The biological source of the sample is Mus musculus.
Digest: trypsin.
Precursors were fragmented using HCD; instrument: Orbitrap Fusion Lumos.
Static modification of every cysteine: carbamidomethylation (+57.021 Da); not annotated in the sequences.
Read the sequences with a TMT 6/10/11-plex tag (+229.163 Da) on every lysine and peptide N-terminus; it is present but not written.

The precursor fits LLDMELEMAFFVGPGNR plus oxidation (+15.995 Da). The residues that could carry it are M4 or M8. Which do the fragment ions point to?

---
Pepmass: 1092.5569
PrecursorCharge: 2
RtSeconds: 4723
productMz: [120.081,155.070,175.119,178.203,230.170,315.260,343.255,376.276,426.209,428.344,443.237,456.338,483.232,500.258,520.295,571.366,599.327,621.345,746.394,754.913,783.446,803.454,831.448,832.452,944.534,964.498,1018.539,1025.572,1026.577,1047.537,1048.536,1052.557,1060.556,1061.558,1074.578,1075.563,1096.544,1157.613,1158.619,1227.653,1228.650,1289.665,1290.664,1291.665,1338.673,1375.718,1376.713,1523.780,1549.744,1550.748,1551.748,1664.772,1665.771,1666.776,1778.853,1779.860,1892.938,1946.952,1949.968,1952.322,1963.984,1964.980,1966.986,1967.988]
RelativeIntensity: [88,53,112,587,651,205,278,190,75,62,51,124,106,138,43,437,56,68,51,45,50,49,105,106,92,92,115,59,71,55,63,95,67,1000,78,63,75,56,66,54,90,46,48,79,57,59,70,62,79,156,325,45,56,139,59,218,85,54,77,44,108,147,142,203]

The modification must be on M8, not on M4, to fit b(5) at 831.448 and b(6) at 944.534. The modification is assigned to M8: LLDMELEM(+15.99)AFFVGPGNR.

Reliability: high, 99%
Peak identities:
ion	m/z
intact tag	230.170
b(3)	571.366
b(1)	343.255
a(1)	315.260
y(5)	500.258
b(2)	456.338
y(1)	175.119
y(5)-NH3	483.232
b(5)+i	832.452
b(5)	831.448
y(9)	964.498
b(6)	944.534
F immonium	120.081
y(14)-CH4SO	1549.744
y(4)-NH3	426.209
precursor-CH4SO^2	1060.556
y(10)-CH4SO+i	1048.536
a(2)	428.344
y(15)-CH4SO+i	1665.771
y(6)	599.327
y(10)-CH4SO	1047.537
b(9)-CH4SO	1227.653
y(4)	443.237
y(7)	746.394
a(5)	803.454
y(12)-CH4SO+i	1290.664
y(12)-CH4SO	1289.665
y(15)-CH4SO	1664.772